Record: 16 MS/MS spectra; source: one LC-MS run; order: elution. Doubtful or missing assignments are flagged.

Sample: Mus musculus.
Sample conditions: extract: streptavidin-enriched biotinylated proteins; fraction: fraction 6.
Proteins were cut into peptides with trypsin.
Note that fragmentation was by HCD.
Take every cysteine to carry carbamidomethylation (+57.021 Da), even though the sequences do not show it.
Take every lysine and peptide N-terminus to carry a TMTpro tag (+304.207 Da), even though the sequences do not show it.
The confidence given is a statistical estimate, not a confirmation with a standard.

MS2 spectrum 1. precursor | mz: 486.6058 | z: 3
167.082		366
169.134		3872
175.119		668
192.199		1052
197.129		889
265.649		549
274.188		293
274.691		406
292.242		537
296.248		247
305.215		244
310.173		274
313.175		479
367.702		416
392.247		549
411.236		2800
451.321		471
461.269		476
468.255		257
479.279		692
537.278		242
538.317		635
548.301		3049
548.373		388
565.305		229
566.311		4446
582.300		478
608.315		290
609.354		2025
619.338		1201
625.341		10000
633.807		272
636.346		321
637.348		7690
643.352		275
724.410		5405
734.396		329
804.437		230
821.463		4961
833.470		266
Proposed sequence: SSSAPVAS(-18.01)PNVR
Estimated confidence: 90%
Could also be: n/a
Observed mass: 1456.796 Da
Order not shown by the fragments: A7-N10
Marked peaks:
625.341: y6
637.348: b4
724.410: y7
821.463: y8
566.311: b3
169.134: internal-PV-CO
548.301: b3-H2O
411.236: y8²⁺
609.354: a4
619.338: b4-H2O
197.129: internal-PV
479.279: b2
175.119: y1
538.317: a3
392.247: b1
313.175: y6²⁺
461.269: b2-H2O
167.082: internal-S(-18.01)P
734.396: b5
274.188: y2
608.315: y6-NH3
833.470: b6
468.255: y4-NH3
305.215: intact tag
537.278: y5-NH3
804.437: y8-NH3

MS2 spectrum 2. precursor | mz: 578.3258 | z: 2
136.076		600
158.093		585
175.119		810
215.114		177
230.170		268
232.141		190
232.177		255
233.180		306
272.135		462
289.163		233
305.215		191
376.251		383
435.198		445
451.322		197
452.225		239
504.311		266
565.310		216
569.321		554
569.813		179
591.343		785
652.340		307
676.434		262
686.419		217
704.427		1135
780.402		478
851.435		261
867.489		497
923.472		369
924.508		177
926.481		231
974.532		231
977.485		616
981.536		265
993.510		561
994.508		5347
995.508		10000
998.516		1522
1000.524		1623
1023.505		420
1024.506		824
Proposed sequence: AQSIYGGR
Estimated confidence: 99%
Could also be: n/a
Observed mass: 1154.637 Da
Order not shown by the fragments: none
Marked peaks:
704.427: b4
175.119: y1
591.343: b3
136.076: imm(Y)
158.093: y1-NH3
569.321: prec-H2O²⁺
867.489: b5
780.402: y7
272.135: y3-NH3
435.198: y4-NH3
376.251: b1
652.340: y6
504.311: b2
981.536: b7
676.434: a4
452.225: y4
289.163: y3
686.419: b4-H2O
565.310: y5
305.215: intact tag
232.141: y2
569.813: prec-NH3²⁺
215.114: y2-NH3
924.508: b6

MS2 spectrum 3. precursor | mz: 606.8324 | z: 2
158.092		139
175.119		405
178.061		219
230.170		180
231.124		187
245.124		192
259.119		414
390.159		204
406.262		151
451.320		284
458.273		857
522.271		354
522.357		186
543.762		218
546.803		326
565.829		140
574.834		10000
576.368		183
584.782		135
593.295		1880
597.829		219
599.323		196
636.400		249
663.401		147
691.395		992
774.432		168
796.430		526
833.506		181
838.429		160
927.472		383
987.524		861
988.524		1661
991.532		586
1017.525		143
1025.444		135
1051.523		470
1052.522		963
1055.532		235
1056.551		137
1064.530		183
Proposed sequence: TAVDM(+15.99)ISR
Estimated confidence: 80%
Could also be: n/a
Observed mass: 1211.650 Da
Marked peaks:
574.834: prec-CH4SO²⁺
691.395: b4
458.273: y4-CH4SO
175.119: y1
522.271: y4
597.829: prec-H2O²⁺
245.124: y2-NH3
576.368: b3
774.432: b5-CH4SO
838.429: b5
406.262: b1
663.401: a4
158.092: y1-NH3

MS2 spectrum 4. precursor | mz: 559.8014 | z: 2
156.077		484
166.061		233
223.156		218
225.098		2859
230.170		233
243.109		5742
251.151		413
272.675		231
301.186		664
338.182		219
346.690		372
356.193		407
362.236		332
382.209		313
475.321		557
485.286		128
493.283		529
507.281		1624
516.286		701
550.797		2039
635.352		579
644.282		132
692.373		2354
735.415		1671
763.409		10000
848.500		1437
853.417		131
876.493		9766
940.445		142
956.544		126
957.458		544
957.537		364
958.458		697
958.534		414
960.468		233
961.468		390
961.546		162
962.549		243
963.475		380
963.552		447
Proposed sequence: GLCGAIHS
Estimated confidence: 99%
Could also be: n/a
Observed mass: 1117.588 Da
Order not shown by the fragments: none
Marked peaks:
763.409: b5
876.493: b6
243.109: y2
225.098: y2-H2O
692.373: b4
550.797: prec-H2O²⁺
735.415: a5
507.281: b7²⁺
848.500: a6
635.352: b3
475.321: b2
251.151: internal-IH
356.193: y3
362.236: b1
338.182: y3-H2O
223.156: internal-IH-CO
644.282: y6

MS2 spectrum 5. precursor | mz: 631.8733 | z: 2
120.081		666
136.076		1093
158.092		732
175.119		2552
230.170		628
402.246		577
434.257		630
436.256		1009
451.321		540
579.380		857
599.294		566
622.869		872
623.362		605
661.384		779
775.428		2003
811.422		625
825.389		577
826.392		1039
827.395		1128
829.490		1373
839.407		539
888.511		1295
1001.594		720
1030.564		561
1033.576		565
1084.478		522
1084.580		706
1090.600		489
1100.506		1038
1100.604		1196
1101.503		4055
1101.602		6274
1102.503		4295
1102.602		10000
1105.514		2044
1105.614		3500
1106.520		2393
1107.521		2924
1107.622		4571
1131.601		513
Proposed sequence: ELNNIISR
Estimated confidence: 99%
Could also be: n/a
Observed mass: 1261.732 Da
Order not shown by the fragments: L2-N3
Marked peaks:
175.119: y1
775.428: b4
829.490: y7
888.511: b5
622.869: prec-H2O²⁺
661.384: b3
158.092: y1-NH3
1001.594: b6
434.257: b1
623.362: prec-NH3²⁺

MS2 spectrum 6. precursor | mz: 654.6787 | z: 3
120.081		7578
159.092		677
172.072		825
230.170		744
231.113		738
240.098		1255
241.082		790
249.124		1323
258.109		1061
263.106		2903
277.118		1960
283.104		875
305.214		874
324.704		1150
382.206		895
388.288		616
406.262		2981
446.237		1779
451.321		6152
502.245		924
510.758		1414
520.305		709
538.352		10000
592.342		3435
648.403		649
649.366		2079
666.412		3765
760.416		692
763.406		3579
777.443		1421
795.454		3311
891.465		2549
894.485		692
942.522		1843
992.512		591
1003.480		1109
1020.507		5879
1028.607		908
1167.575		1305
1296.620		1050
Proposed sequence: TWGNQEFEQSK
Estimated confidence: 99%
Could also be: n/a
Observed mass: 1961.014 Da
Order not shown by the fragments: none
Marked peaks:
538.352: y2
120.081: imm(F)
451.321: y1
1020.507: b6
666.412: y3
763.406: b4
592.342: b2
795.454: y4
406.262: b1
891.465: b5
649.366: b3
277.118: internal-EF
942.522: y5
777.443: y4-H2O
249.124: internal-EF-CO
1167.575: b7
240.098: internal-QE-H2O
324.704: y3-H2O²⁺
1003.480: b6-NH3
258.109: internal-QE
1296.620: b8
305.214: intact tag
172.072: internal-GN
159.092: imm(W)
648.403: y3-H2O
992.512: a6

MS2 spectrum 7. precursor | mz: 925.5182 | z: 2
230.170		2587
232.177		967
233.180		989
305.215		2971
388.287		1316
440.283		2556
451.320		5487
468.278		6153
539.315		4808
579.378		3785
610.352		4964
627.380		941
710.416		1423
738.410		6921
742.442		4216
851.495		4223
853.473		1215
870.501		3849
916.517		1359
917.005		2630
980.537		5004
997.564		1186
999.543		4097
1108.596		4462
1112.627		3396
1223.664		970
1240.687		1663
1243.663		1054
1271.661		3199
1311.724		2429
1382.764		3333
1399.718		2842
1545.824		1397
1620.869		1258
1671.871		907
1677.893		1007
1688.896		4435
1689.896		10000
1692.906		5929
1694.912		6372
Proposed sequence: YAAQLEQYQK
Estimated confidence: 99%
Could also be: n/a
Observed mass: 1849.022 Da
Order not shown by the fragments: none
Marked peaks:
738.410: b4
468.278: b1
451.320: y1
980.537: b6
610.352: b3
539.315: b2
1108.596: b7
851.495: b5
742.442: y3
999.543: y5
870.501: y4
579.378: y2
1112.627: y6
1382.764: y9
1271.661: b8
305.215: intact tag
1399.718: b9
917.005: prec-NH3²⁺
440.283: a1
1311.724: y8
1240.687: y7
710.416: a4
916.517: prec-H2O²⁺
853.473: y4-NH3
1243.663: a8
1223.664: y7-NH3

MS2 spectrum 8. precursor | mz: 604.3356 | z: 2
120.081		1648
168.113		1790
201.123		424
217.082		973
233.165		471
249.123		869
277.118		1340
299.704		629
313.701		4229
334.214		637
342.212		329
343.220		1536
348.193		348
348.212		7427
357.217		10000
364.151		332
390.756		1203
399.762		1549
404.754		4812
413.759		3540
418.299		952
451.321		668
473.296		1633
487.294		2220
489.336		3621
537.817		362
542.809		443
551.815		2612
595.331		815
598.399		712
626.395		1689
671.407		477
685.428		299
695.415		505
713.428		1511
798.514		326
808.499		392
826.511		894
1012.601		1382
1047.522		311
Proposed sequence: LAHSLFES
Estimated confidence: 99%
Could also be: n/a
Observed mass: 1206.657 Da
Order not shown by the fragments: none
Marked peaks:
357.217: b4²⁺
348.212: b4-H2O²⁺
404.754: b5-H2O²⁺
489.336: b2
413.759: b5²⁺
551.815: b7²⁺
487.294: b6²⁺
626.395: b3
120.081: imm(F)
713.428: b4
277.118: internal-FE
217.082: y2-H2O
418.299: b1
826.511: b5
249.123: internal-FE-CO
595.331: prec-H2O²⁺
598.399: a3
695.415: b4-H2O
542.809: b7-H2O²⁺
201.123: internal-SL
808.499: b5-H2O
348.193: internal-SLF
364.151: y3-H2O
798.514: a5
685.428: a4

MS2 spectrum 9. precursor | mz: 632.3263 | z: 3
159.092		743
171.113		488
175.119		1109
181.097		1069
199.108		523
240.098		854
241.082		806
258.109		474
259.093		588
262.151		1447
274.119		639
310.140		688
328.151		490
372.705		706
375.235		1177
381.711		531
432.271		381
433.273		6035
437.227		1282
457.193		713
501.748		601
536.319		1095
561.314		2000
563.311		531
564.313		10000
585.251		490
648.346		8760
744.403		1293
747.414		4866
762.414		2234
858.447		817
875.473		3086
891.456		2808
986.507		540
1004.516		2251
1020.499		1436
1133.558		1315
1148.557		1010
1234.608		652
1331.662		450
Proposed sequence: QMPTEEQVSWLSR
Estimated confidence: 99%
Could also be: n/a
Observed mass: 1893.957 Da
Order not shown by the fragments: none
Marked peaks:
564.313: b2
648.346: y5
433.273: b1
747.414: y6
875.473: y7
891.456: b5
1004.516: y8
762.414: b4
561.314: y4
262.151: y2
1020.499: b6
1133.558: y9
744.403: b4-H2O
375.235: y3
175.119: y1
536.319: a2
181.097: internal-PT-H2O
1148.557: b7
240.098: internal-EQ-H2O
858.447: y7-NH3
241.082: internal-EE-H2O
159.092: imm(W)
457.193: internal-PTEE
310.140: internal-PTE-H2O
1234.608: y10
274.119: internal-SW
259.093: internal-EE
986.507: y8-H2O
199.108: internal-PT
328.151: internal-PTE
585.251: internal-PTEEQ
171.113: internal-PT-CO
258.109: internal-EQ
1331.662: y11

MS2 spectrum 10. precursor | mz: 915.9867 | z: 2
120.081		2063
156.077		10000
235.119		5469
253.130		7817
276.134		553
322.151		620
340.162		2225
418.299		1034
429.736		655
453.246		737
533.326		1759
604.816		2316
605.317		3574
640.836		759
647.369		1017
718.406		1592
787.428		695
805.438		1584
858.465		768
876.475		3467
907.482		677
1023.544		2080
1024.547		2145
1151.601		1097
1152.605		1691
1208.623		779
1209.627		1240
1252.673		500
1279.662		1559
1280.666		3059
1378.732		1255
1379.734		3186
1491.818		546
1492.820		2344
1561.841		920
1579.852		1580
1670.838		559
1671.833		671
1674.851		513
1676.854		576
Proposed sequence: LDNASAFQGAVISPH
Estimated confidence: 99%
Could also be: n/a
Observed mass: 1829.959 Da
Order not shown by the fragments: none
Marked peaks:
156.077: y1
253.130: y2
235.119: y2-H2O
876.475: b6
340.162: y3
1024.547: b7 iso1
1023.544: b7
120.081: imm(F)
533.326: b2
718.406: b4
805.438: b5
1279.662: b10
1378.732: b11
1151.601: b8
418.299: b1
647.369: b3
1208.623: b9
858.465: b6-H2O
453.246: y4
787.428: b5-H2O
907.482: prec-NH3²⁺
322.151: y3-H2O
276.134: internal-FQ
1491.818: b12

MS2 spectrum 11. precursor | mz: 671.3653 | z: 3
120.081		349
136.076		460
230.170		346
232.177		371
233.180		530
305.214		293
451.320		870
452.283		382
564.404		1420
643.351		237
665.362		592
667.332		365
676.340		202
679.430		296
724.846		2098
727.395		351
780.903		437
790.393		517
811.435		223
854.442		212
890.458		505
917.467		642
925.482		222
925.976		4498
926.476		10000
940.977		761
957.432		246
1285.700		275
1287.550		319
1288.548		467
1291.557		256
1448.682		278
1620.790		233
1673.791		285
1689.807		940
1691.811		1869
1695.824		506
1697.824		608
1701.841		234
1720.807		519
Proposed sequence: FTSSPGLSTEDLK plus a sodium ion in place of a proton (+21.982 Da), site not determined
Estimated confidence: 40%
Could also be: n/a
Observed mass: 2011.074 Da
Marked peaks:
564.404: y2
451.320: y1
665.362: prec-H2O³⁺
780.903: y12²⁺
452.283: b1
727.395: b4
120.081: imm(F)
679.430: y3
305.214: intact tag
1448.682: b11
1285.700: y9
643.351: y9²⁺

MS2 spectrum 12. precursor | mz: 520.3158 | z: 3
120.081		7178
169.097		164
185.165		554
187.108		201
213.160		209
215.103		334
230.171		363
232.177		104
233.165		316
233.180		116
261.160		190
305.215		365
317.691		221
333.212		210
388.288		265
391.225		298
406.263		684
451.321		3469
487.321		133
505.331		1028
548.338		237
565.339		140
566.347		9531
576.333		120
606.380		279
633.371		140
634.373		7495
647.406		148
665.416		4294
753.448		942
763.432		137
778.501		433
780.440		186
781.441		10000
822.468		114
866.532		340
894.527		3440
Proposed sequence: TVEFLVDK
Estimated confidence: 99%
Could also be: n/a
Observed mass: 1557.926 Da
Order not shown by the fragments: none
Marked peaks:
781.441: b4
566.347: y2
634.373: b3
120.081: imm(F)
665.416: y3
451.321: y1
894.527: b5
505.331: b2
753.448: a4
406.263: b1
185.165: internal-LV-CO
778.501: y4
305.215: intact tag
866.532: a5
215.103: internal-VD
233.165: internal-FL-CO
606.380: a3
548.338: y2-H2O
333.212: y3²⁺
213.160: internal-LV
187.108: internal-VD-CO
261.160: internal-FL
647.406: y3-H2O
763.432: b4-H2O
487.321: b2-H2O

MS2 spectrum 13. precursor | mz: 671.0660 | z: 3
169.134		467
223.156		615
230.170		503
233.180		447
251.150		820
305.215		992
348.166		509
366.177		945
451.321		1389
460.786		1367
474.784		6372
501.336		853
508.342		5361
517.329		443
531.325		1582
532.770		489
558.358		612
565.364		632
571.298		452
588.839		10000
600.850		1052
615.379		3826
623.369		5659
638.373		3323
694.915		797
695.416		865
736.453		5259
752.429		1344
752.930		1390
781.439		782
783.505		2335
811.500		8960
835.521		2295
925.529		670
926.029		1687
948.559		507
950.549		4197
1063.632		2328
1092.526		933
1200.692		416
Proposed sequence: PVGGPVHLDVLDGK
Estimated confidence: 99%
Could also be: n/a
Observed mass: 2010.176 Da
Order not shown by the fragments: P1-V2, P5-V6
Marked peaks:
588.839: b9²⁺
811.500: b6
474.784: b7²⁺
623.369: y3
508.342: y2
736.453: y4
950.549: y6
615.379: b4
638.373: b10²⁺
783.505: a6
1063.632: y7
835.521: y5
531.325: b8²⁺
752.930: b12²⁺ iso1
451.321: y1
752.429: b12²⁺
600.850: y8²⁺
305.215: intact tag
366.177: internal-HLD
695.416: b11²⁺ iso1
501.336: b2
251.150: internal-HL
694.915: b11²⁺
223.156: internal-HL-CO
558.358: b3
948.559: b7
1200.692: y8

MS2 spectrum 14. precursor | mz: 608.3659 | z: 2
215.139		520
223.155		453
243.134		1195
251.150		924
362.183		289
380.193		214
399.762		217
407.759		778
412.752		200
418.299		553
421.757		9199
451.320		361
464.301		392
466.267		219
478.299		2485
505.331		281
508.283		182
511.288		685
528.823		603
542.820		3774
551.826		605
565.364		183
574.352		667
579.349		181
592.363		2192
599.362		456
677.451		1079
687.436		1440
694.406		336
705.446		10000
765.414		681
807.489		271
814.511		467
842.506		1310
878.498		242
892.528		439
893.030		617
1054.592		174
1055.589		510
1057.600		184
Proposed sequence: ISSLHLEL
Estimated confidence: 99%
Could also be: n/a
Observed mass: 1214.717 Da
Order not shown by the fragments: none
Marked peaks:
705.446: b4
421.757: b5²⁺
542.820: b7²⁺
478.299: b6²⁺
592.363: b3
687.436: b4-H2O
842.506: b5
243.134: y2-H2O
677.451: a4
251.150: internal-LH
511.288: y4
574.352: b3-H2O
418.299: b1
814.511: a5
599.362: prec-H2O²⁺
223.155: internal-LH-CO
362.183: internal-HLE-H2O
505.331: b2
380.193: internal-HLE
412.752: b5-H2O²⁺

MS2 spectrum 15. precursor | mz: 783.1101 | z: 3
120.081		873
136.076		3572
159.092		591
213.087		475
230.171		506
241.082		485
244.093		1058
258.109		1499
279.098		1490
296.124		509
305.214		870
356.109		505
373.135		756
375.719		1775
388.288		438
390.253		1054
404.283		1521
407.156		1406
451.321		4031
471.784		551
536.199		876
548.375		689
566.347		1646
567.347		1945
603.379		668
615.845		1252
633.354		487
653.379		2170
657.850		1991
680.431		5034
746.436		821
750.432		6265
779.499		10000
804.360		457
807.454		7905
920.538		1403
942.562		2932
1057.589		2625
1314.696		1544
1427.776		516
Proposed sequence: VYLVYDQELLGPSDK
Estimated confidence: 99%
Could also be: n/a
Observed mass: 2346.308 Da
Order not shown by the fragments: Q7-E8
Marked peaks:
779.499: b4
807.454: y5
750.432: y4
680.431: b3
451.321: y1
136.076: imm(Y)
942.562: b5
1057.589: b6
653.379: y3
567.347: b2
375.719: y4²⁺
566.347: y2
1314.696: b8
404.283: b1
258.109: internal-QE
279.098: internal-YD
407.156: internal-YDQ
920.538: y6
244.093: internal-DQ
536.199: internal-YDQE
305.214: intact tag
373.135: internal-DQE
1427.776: b9

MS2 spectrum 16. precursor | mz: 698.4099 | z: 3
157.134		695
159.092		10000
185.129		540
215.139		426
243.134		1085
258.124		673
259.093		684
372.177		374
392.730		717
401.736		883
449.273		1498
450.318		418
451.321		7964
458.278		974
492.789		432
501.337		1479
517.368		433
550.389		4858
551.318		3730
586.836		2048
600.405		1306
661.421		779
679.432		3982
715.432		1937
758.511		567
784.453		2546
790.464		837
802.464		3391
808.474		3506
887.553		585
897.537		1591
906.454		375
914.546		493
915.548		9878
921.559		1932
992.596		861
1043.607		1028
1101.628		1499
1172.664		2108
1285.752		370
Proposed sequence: PVVDSLWALEEVK
Estimated confidence: 99%
Could also be: n/a
Observed mass: 2092.208 Da
Order not shown by the fragments: P1-V2
Marked peaks:
159.092: imm(W)
915.548: b6
451.321: y1
550.389: y2
679.432: y3
808.474: y4
802.464: b5
784.453: b5-H2O
1172.664: b8
715.432: b4
921.559: y5
897.537: b6-H2O
1101.628: b7
501.337: b2
600.405: b3
243.134: internal-LE
992.596: y6
790.464: y4-H2O
661.421: y3-H2O
157.134: internal-AL-CO
259.093: internal-EE
258.124: internal-WA
887.553: a6
185.129: internal-AL
215.139: internal-LE-CO
372.177: internal-LEE
1285.752: b9